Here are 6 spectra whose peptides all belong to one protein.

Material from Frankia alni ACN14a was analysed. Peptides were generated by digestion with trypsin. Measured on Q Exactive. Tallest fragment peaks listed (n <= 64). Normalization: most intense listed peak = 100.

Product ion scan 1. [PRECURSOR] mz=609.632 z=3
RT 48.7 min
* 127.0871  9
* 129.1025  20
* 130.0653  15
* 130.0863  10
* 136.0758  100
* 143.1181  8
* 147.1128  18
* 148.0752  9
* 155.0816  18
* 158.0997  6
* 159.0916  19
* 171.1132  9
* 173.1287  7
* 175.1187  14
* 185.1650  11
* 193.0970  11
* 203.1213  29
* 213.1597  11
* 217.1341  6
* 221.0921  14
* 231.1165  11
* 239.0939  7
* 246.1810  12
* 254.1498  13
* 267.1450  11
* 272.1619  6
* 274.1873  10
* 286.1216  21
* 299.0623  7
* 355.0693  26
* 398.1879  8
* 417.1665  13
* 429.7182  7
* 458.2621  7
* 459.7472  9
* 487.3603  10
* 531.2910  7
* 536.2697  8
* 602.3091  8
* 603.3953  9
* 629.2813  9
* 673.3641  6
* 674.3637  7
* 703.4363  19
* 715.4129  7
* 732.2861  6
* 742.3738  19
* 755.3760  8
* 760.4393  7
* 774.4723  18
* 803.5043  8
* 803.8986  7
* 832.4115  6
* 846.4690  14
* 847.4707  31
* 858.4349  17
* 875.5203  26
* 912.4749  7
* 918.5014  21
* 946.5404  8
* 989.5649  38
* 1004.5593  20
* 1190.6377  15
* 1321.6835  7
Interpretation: YGPGMMWETATDKIVK
Confidence: firm, 99%
Runners-up: nothing close
Ions assigned:
| m/z | ion |
|---|---|
| 147.1128 | y1 |
| 246.1810 | y2 |
| 487.3603 | y4 |
| 703.4363 | y6 |
| 774.4723 | y7 |
| 875.5203 | y8 |
| 1004.5593 | y9 |
| 1190.6377 | y10 |
| 1321.6835 | y11 |
| 755.3760 | y13 2+ |
| 803.8986 | y14 2+ |
| 536.2697 | y14 3+ |
| 832.4115 | y15 2+ |
| 221.0921 | b2 |
| 129.1025 | y1-H2O |
| 130.0863 | y1-NH3 |
| 193.0970 | a2 |
| 286.1216 | PGM internal |
| 458.2621 | TDKI internal |
| 732.2861 | PGMMWE internal |
| 136.0758 | Imm-Y |
| 159.0916 | Imm-W |

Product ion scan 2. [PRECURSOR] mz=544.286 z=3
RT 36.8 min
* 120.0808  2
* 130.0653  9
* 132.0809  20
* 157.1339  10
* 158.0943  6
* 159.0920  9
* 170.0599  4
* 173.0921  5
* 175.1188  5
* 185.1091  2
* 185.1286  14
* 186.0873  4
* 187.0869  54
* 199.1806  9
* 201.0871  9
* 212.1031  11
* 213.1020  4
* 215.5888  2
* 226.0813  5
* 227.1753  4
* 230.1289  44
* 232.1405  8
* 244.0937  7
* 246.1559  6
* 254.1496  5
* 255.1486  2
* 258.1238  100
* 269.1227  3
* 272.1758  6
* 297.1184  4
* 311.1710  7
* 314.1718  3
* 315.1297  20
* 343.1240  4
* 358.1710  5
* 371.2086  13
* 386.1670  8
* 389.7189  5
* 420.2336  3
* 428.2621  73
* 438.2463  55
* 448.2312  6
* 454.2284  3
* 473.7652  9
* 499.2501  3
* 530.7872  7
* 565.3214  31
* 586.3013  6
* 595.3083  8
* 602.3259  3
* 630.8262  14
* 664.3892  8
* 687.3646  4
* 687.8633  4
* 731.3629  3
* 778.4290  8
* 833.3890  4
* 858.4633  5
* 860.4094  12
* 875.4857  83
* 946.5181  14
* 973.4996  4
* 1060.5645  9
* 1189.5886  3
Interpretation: AWLAENAPNVHPVGR
Confidence: firm, 99%
Runners-up: nothing close
Ions assigned:
| m/z | ion |
|---|---|
| 175.1188 | y1 |
| 232.1405 | y2 |
| 428.2621 | y4 |
| 565.3214 | y5 |
| 664.3892 | y6 |
| 778.4290 | y7 |
| 389.7189 | y7 2+ |
| 875.4857 | y8 |
| 438.2463 | y8 2+ |
| 946.5181 | y9 |
| 473.7652 | y9 2+ |
| 1060.5645 | y10 |
| 530.7872 | y10 2+ |
| 595.3083 | y11 2+ |
| 630.8262 | y12 2+ |
| 687.3646 | y13 2+ |
| 258.1238 | b2 |
| 371.2086 | b3 |
| 158.0943 | y1-NH3 |
| 858.4633 | y8-NH3 |
| 586.3013 | y11-H2O 2+ |
| 230.1289 | a2 |
| 157.1339 | LA-CO internal |
| 173.0921 | AE-CO internal |
| 185.1286 | LA internal |
| 186.0873 | NA internal |
| 201.0871 | AE internal |
| 212.1031 | PN internal |
| 226.0813 | EN-H2O internal |
| 244.0937 | EN internal |
| 254.1496 | PVG internal |
| 297.1184 | AEN-H2O internal |
| 311.1710 | PNV internal |
| 314.1718 | LAE internal |
| 315.1297 | AEN internal |
| 386.1670 | AENA internal |
| 448.2312 | PNVH internal |
| 159.0920 | Imm-W |
| 687.8633 | y13 2+ isotope |

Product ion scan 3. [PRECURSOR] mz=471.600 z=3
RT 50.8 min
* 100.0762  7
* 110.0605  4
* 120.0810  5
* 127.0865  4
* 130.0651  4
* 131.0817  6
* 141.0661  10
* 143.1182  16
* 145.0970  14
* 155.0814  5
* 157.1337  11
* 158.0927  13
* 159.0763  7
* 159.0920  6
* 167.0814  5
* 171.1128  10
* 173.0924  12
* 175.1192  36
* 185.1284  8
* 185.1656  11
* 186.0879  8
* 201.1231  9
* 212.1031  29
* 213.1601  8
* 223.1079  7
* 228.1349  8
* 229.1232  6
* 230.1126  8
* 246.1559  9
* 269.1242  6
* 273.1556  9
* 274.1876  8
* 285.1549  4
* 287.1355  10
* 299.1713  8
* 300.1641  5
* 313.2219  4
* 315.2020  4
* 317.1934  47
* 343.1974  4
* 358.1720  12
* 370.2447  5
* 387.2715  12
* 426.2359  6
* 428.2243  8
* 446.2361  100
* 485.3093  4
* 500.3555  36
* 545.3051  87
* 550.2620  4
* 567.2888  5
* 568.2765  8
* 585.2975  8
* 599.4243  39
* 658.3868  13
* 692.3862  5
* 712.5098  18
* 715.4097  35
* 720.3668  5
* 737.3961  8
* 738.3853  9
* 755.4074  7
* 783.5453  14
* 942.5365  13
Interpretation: ATNALGGLGLVEAAR
Confidence: firm, 99%
Runners-up: nothing close
Ions assigned:
| m/z | ion |
|---|---|
| 175.1192 | y1 |
| 246.1559 | y2 |
| 317.1934 | y3 |
| 446.2361 | y4 |
| 545.3051 | y5 |
| 273.1556 | y5 2+ |
| 658.3868 | y6 |
| 715.4097 | y7 |
| 942.5365 | y10 |
| 173.0924 | b2 |
| 287.1355 | b3 |
| 358.1720 | b4 |
| 585.2975 | b7 |
| 755.4074 | b9 |
| 158.0927 | y1-NH3 |
| 300.1641 | y3-NH3 |
| 428.2243 | y4-H2O |
| 155.0814 | b2-H2O |
| 269.1242 | b3-H2O |
| 567.2888 | b7-H2O |
| 568.2765 | b7-NH3 |
| 737.3961 | b9-H2O |
| 738.3853 | b9-NH3 |
| 145.0970 | a2 |
| 143.1182 | LG-CO internal |
| 157.1337 | AL-CO internal |
| 171.1128 | LG internal |
| 185.1284 | AL internal |
| 185.1656 | LV-CO internal |
| 186.0879 | NA internal |
| 213.1601 | LV internal |
| 228.1349 | LGG internal |
| 285.1549 | GGLG internal |
| 299.1713 | NAL internal |

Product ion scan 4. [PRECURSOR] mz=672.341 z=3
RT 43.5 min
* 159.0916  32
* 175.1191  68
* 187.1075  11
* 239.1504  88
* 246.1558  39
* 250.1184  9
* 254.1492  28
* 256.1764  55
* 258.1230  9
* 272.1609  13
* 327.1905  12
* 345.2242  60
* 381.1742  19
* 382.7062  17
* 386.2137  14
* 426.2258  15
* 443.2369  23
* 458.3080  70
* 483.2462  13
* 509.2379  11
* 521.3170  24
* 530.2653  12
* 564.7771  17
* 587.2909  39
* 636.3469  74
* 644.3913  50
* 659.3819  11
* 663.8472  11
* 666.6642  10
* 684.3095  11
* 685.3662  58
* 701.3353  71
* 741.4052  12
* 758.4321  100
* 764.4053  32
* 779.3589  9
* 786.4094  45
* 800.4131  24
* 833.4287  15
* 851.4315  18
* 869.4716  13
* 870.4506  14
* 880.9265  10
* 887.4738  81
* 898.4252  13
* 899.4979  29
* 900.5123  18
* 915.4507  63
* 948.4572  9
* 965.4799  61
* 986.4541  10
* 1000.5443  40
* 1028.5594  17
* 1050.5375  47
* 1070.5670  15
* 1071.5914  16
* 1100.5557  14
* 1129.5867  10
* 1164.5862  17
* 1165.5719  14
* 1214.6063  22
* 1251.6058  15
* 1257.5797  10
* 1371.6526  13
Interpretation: VRPPADQSNYENWLVAR
Confidence: firm, 99%
Runners-up: nothing close
Ions assigned:
| m/z | ion |
|---|---|
| 175.1191 | y1 |
| 246.1558 | y2 |
| 345.2242 | y3 |
| 458.3080 | y4 |
| 644.3913 | y5 |
| 758.4321 | y6 |
| 887.4738 | y7 |
| 1050.5375 | y8 |
| 1164.5862 | y9 |
| 1251.6058 | y10 |
| 256.1764 | b2 |
| 521.3170 | b5 |
| 636.3469 | b6 |
| 764.4053 | b7 |
| 382.7062 | b7 2+ |
| 851.4315 | b8 |
| 426.2258 | b8 2+ |
| 965.4799 | b9 |
| 483.2462 | b9 2+ |
| 564.7771 | b10 2+ |
| 1257.5797 | b11 |
| 779.3589 | b13 2+ |
| 741.4052 | y6-NH3 |
| 869.4716 | y7-H2O |
| 870.4506 | y7-NH3 |
| 239.1504 | b2-NH3 |
| 833.4287 | b8-H2O |
| 948.4572 | b9-NH3 |
| 666.6642 | p-NH3 3+ |
| 381.1742 | PPAD internal |
| 509.2379 | PPADQ internal |
| 159.0916 | Imm-W |
Likely co-fragmented peptide: KMAAELGVDLADVNGSGPGGR [z=3] - y4 386.2137, y5 443.2369, y6 530.2653, y7 587.2909, y8 701.3353, b12 1214.6063

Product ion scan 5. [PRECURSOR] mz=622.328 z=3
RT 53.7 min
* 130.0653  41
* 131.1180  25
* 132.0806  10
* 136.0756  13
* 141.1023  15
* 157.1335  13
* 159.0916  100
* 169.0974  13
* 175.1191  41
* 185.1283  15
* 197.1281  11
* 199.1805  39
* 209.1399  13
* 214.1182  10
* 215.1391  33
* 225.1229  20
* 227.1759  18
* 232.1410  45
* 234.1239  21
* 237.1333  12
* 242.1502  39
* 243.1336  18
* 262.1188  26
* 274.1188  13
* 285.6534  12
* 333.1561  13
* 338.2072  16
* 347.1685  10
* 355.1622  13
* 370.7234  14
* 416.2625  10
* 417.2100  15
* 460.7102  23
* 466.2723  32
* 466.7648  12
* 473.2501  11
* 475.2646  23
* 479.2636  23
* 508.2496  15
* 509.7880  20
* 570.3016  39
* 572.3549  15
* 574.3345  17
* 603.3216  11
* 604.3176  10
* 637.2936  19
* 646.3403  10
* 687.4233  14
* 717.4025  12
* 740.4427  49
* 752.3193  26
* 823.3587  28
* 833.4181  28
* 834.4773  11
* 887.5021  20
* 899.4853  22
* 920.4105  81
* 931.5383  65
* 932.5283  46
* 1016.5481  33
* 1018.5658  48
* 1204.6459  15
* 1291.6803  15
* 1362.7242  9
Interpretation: IQNFASWSPFLVKDGR
Confidence: firm, 99%
Runners-up: nothing close
Ions assigned:
| m/z | ion |
|---|---|
| 175.1191 | y1 |
| 232.1410 | y2 |
| 347.1685 | y3 |
| 475.2646 | y4 |
| 574.3345 | y5 |
| 687.4233 | y6 |
| 834.4773 | y7 |
| 931.5383 | y8 |
| 466.2723 | y8 2+ |
| 1018.5658 | y9 |
| 509.7880 | y9 2+ |
| 1204.6459 | y10 |
| 1291.6803 | y11 |
| 646.3403 | y11 2+ |
| 1362.7242 | y12 |
| 242.1502 | b2 |
| 225.1229 | b2-NH3 |
| 333.1561 | NFA internal |
| 159.0916 | Imm-W |
Likely co-fragmented peptide: EILASASSWPADEAFDR [z=3] - b2 243.1336, y4 508.2496, y5 637.2936, y6 752.3193, y7 823.3587, y8 920.4105

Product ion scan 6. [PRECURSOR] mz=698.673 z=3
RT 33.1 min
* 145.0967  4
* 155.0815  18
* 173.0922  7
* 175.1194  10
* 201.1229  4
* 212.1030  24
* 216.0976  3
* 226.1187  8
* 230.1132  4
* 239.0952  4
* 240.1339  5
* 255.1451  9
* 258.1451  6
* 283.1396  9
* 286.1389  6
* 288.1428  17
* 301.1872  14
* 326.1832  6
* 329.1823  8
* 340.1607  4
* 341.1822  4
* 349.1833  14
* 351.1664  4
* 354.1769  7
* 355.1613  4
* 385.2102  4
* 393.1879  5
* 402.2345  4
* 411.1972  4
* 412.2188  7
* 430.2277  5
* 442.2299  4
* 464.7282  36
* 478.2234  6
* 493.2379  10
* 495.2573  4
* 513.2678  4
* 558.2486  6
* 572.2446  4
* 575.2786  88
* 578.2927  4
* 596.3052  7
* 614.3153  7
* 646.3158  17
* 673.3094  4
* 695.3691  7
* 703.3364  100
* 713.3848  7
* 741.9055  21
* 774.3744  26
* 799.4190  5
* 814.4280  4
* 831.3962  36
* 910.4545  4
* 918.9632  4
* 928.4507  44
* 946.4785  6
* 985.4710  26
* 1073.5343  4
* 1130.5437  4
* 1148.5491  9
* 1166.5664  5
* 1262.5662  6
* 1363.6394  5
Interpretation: ATGVTTTVTGGYGPGAGAPESSR
Confidence: firm, 99%
Runners-up: nothing close
Ions assigned:
| m/z | ion |
|---|---|
| 175.1194 | y1 |
| 349.1833 | y3 |
| 478.2234 | y4 |
| 575.2786 | y5 |
| 288.1428 | y5 2+ |
| 646.3158 | y6 |
| 703.3364 | y7 |
| 774.3744 | y8 |
| 831.3962 | y9 |
| 928.4507 | y10 |
| 464.7282 | y10 2+ |
| 985.4710 | y11 |
| 493.2379 | y11 2+ |
| 1262.5662 | y14 |
| 173.0922 | b2 |
| 230.1132 | b3 |
| 329.1823 | b4 |
| 430.2277 | b5 |
| 946.4785 | b11 |
| 1166.5664 | b13 |
| 558.2486 | y5-NH3 |
| 673.3094 | y15-H2O 2+ |
| 155.0815 | b2-H2O |
| 212.1030 | b3-H2O |
| 412.2188 | b5-H2O |
| 513.2678 | b6-H2O |
| 614.3153 | b7-H2O |
| 713.3848 | b8-H2O |
| 814.4280 | b9-H2O |
| 145.0967 | a2 |
| 301.1872 | a4 |
| 402.2345 | a5 |
| 201.1229 | VT internal |
| 216.0976 | TGG internal |
| 226.1187 | PGA internal |
| 240.1339 | TGV-H2O internal |
| 258.1451 | TGV internal |
| 283.1396 | GPGA internal |
| 354.1769 | PGAGA internal |
| 355.1613 | GAPE internal |

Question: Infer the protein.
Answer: Adrenodoxin reductase (FRAAL2849, Q0RLW0).

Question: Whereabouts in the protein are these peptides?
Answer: ATNALGGLGLVEAAR (102-116), VRPPADQSNYENWLVAR (126-142), YGPGMMWETATDKIVK (210-225), ATGVTTTVTGGYGPGAGAPESSR (246-268), IQNFASWSPFLVKDGR (345-360), AWLAENAPNVHPVGR (430-444).

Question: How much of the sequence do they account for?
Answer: Of 496 residues, they cover 102 (21%).